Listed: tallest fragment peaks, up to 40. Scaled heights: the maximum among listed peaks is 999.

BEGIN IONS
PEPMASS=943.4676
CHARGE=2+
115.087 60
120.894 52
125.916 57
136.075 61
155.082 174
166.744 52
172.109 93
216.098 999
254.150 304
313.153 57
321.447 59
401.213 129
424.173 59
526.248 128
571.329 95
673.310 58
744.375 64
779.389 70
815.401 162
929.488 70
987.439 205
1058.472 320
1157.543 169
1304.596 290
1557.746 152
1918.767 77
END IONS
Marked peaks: b2+ 216.098, y10+ 1058.472, internal-PGV 254.150, y12+ 1304.596, y9+ 987.439, internal-PG 155.082, y11+ 1157.543, y7+ 815.401, y15+ 1557.746, internal-PGVF 401.213, y4+ 526.248, y15++ 779.389, Imm-Y 136.075, y5+ 673.310
Match: TNLPGVFVAGDAAFYESK, 0.99
Modified residues: none | Calculated mass: 1884.9258 Da | Precursor error: -2.7 ppm | Backbone bonds with an ion: 9 of 17 | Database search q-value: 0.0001 | Organism: Bacillus subtilis | Measured neutral mass: 1884.921 Da | Residues whose order the peaks leave open: T1-N2, P4-V6, G10-D11, Y15-K18

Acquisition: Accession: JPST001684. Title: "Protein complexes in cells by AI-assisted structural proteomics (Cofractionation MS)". Origin (species): Bacillus subtilis subsp. subtilis str. 168. Conditions of this sample: strain: 168. Protease used: trypsin. MS/MS acquired on Q Exactive.